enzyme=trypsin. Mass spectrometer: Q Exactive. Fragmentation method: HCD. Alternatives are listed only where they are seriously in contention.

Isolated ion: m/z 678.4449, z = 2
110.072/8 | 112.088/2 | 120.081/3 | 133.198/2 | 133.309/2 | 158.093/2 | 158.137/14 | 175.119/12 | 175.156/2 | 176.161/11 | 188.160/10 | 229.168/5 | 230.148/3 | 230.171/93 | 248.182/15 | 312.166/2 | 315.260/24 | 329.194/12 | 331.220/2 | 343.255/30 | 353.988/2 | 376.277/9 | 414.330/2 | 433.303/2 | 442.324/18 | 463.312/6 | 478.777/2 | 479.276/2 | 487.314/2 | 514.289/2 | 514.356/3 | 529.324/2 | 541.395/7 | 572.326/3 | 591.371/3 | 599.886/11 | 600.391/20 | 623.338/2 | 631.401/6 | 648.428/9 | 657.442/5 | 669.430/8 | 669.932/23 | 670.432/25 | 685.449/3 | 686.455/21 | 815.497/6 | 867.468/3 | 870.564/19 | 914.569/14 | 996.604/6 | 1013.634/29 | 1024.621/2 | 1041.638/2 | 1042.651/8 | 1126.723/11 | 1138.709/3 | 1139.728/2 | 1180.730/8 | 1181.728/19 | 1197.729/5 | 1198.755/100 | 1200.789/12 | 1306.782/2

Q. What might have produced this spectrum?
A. (+229.16)-IVVEK(+229.16)PGR [99%]

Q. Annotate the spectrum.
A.
175.119 y1
329.194 y3
686.455 y4
815.497 y5
914.569 y6
1013.634 y7
343.255 b1
442.324 b2
541.395 b3
670.432 b4
514.356 b5++
158.093 y1-NH3
312.166 y3-NH3
996.604 y7-NH3
315.260 a1
414.330 a2
669.932 prec-NH3++
685.449 internal VVEK(+229.16)
112.088 imm R-NH3
230.171 whole tag

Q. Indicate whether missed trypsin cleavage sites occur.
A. Zero missed sites.

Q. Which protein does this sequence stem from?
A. Titin (TTN, Q8WZ42), residues 12177 to 12184.

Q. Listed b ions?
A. b1, b2, b3, b4 and b5.

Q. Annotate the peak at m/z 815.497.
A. For m/z 815.497, the assignment is y5: the last 5 residues (EKPGR), charge 1+.